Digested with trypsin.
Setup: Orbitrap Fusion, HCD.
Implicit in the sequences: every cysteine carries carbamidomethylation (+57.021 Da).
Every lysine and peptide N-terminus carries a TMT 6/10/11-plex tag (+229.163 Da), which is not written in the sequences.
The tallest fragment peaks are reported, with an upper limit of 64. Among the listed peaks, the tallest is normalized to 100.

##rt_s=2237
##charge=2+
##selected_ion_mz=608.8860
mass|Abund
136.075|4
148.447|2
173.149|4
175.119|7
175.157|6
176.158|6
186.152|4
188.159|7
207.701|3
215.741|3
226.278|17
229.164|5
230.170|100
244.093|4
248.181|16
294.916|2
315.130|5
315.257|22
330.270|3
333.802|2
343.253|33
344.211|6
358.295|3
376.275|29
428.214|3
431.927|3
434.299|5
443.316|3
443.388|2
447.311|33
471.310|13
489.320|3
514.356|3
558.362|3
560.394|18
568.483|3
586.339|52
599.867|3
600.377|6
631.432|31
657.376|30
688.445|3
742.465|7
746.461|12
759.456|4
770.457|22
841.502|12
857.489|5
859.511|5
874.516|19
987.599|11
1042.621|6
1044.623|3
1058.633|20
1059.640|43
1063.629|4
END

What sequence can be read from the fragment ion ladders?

The precursor sits at m/z 608.8860 with charge 2+, so the neutral mass is 1215.757 Da.

Starting from water plus a proton (19.018), the y series reads from the C-terminus:
y1 376.275: +357.257 = K(+229.16)
y2 447.311: +71.036 = A
y3 560.394: +113.083 = L/I
y4 631.432: +71.038 = A
y5 746.461: +115.029 = D
y6 874.516: +128.055 = Q
Gap from the last y ion to MH+: 342.25 = L/I with the terminal +229.16

b ions, from the N-terminus, starting at a proton (1.007):
b1 343.253: +342.246 = L/I with the terminal +229.16
b2 471.310: +128.057 = Q
b3 586.339: +115.029 = D
b4 657.376: +71.037 = A
b5 770.457: +113.081 = L/I
b6 841.502: +71.045 = A
From: last b ion; to: whole peptide (MH+ - H2O); difference: 357.25 = K(+229.16)

For the matched peptide, LQDAIAK, the calculated mass is 1215.759 Da. The ladders do not distinguish L from I.

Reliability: 0.99
Fragment assignments: 230.170 -> tag ion, 244.093 -> internal QD, 315.130 -> internal QDA, 315.257 -> a1, 343.253 -> b1, 376.275 -> y1, 428.214 -> internal QDAI, 443.316 -> a2, 447.311 -> y2, 471.310 -> b2, 560.394 -> y3, 586.339 -> b3, 600.377 -> prec-NH3²⁺, 631.432 -> y4, 657.376 -> b4, 742.465 -> a5, 746.461 -> y5, 770.457 -> b5, 841.502 -> b6, 857.489 -> y6-NH3, 874.516 -> y6